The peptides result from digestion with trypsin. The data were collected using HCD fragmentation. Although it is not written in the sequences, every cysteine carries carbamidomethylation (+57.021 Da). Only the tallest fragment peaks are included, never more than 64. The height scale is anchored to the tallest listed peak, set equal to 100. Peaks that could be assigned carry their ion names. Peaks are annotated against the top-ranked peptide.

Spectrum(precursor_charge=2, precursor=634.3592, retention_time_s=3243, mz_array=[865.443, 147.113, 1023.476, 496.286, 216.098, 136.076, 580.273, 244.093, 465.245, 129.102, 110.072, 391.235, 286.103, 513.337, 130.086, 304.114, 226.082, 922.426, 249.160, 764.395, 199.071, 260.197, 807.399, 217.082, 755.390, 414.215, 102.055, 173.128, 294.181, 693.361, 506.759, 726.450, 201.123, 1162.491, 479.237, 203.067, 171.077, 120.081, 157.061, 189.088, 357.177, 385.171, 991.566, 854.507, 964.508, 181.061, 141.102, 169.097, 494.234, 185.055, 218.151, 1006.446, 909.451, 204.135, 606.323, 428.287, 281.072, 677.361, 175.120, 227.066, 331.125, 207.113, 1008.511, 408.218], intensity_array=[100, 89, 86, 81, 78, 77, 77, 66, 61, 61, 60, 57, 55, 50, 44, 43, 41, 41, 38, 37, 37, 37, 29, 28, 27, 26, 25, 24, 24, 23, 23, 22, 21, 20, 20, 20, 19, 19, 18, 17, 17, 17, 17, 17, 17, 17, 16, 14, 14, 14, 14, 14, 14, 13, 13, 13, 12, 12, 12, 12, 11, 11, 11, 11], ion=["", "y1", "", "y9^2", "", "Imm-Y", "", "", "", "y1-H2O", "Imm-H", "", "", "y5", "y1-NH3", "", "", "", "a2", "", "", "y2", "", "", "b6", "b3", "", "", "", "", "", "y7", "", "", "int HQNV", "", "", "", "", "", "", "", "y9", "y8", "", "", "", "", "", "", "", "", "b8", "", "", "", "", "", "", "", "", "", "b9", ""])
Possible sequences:
  YIHQNVPGVLK 99%
Chemical formula: C59H94N16O15
Error: -3.6 ppm
Intensity explained: 34%
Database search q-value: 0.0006
Protein match: 2-oxoglutarate reductase (SER33, Q5A3K7)
Species: Candida albicans
Peptide ends: one end was not made by the enzyme